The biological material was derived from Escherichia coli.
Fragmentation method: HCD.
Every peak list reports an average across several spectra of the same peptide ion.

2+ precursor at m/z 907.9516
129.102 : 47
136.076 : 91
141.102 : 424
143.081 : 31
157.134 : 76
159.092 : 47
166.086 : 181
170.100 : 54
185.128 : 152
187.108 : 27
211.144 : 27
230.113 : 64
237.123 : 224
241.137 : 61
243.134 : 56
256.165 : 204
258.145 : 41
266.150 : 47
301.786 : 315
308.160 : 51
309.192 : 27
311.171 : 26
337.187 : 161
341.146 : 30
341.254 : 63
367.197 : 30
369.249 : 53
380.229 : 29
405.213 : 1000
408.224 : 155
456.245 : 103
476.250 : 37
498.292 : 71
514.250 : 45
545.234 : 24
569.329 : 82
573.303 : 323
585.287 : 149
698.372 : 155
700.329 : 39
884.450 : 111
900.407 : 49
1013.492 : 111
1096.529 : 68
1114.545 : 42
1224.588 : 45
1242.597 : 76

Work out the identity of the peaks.
m/z 405.213: y4
m/z 573.303: y6
m/z 237.123: y2
m/z 256.165: b3
m/z 166.086: y1
m/z 337.187: PAPA internal
m/z 408.224: PAPAA internal
m/z 698.372: b7
m/z 185.128: b2
m/z 884.450: b8
m/z 1013.492: b9
m/z 569.329: b6
m/z 1242.597: b11
m/z 157.134: a2
m/z 498.292: b5
m/z 1096.529: b10-H2O
m/z 230.113: TQ internal
m/z 341.254: a4
m/z 243.134: IE internal
m/z 369.249: b4
m/z 308.160: y3
m/z 159.092: imm. W
m/z 266.150: PAP internal
m/z 1224.588: b11-H2O
m/z 1114.545: b10
m/z 476.250: y5
m/z 143.081: AA internal
m/z 311.171: APAA internal
m/z 545.234: WETQ internal

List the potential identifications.
LAAIEAEWETQPAPAAF (very strong)